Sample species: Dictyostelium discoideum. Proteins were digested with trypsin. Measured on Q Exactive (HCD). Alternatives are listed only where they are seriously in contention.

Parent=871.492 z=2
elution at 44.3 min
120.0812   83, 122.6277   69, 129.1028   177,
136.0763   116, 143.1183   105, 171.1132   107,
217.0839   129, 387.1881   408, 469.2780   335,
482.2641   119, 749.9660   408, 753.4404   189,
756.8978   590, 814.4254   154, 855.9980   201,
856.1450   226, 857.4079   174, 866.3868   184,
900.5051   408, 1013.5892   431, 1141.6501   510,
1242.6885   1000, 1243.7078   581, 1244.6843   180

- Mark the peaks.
  469.2780 y4, 753.4404 y6 +QR, 900.5051 y7 +F, 1013.5892 y8 +L, 1141.6501 y10 +GA, 1242.6885 y11 +T, 171.1132 b2 +AV, 387.1881 b4 +DT, 129.1028 y1-H2O, 482.2641 b5-H2O, 143.1183 a2, 217.0839 DT internal, 120.0812 F immonium

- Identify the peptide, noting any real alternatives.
    AVDTLTGALFQRPPQK: very strong